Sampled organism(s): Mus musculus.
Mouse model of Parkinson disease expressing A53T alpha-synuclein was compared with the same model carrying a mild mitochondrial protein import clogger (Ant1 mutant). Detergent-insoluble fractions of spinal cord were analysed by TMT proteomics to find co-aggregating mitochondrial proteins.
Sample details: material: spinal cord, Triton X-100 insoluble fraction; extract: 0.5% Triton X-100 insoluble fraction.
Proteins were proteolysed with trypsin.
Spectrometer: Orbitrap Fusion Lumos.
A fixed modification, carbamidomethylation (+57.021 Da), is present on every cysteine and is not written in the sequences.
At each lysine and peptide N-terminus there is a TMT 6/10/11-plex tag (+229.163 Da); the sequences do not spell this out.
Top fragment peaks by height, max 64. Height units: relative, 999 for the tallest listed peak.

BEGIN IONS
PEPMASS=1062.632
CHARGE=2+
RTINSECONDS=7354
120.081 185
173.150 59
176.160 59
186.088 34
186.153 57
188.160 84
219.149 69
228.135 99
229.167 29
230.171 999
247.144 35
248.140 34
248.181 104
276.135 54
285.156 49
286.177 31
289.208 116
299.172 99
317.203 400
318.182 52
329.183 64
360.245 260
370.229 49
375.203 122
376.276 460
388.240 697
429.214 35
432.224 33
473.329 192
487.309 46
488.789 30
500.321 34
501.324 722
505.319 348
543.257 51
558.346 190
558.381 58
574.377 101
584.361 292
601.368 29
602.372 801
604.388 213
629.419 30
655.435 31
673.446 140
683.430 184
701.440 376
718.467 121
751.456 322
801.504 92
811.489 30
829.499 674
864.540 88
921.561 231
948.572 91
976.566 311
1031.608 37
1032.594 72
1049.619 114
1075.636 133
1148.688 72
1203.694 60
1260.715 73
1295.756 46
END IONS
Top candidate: SALTVQFVQGIFVEK
Posterior probability: 99%
Monoisotopic mass: 2123.2396 Da | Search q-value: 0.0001 | Order taken from the database: none
Explained peaks: 120.081 [immonium F] | 186.088 [internal QG] | 219.149 [internal FV-CO] | 228.135 [internal VQ] | 230.171 [cleaved tag] | 247.144 [internal FV] | 248.140 [internal QF-CO] | 276.135 [internal QF] | 285.156 [internal VQG] | 286.177 [internal ALT] | 289.208 [a1] | 299.172 [internal QGI] | 317.203 [b1] | 318.182 [internal GIF] | 329.183 [internal TVQ] | 360.245 [a2] | 370.229 [b2-H2O] | 375.203 [internal VQF] | 376.276 [y1] | 388.240 [b2] | 432.224 [internal FVQG] | 473.329 [a3] | 487.309 [y2-H2O] | 501.324 [b3] | 505.319 [y2] | 574.377 [a4] | 584.361 [b4-H2O] | 602.372 [b4] | 604.388 [y3] | 673.446 [a5] | 683.430 [b5-H2O] | 701.440 [b5] | 751.456 [y4] | 801.504 [a6] | 811.489 [b6-H2O] | 829.499 [b6] | 864.540 [y5] | 921.561 [y6] | 948.572 [a7] | 976.566 [b7] | 1031.608 [y7-H2O] | 1032.594 [y7-NH3] | 1049.619 [y7] | 1075.636 [b8] | 1148.688 [y8] | 1203.694 [b9] | 1260.715 [b10] | 1295.756 [y9]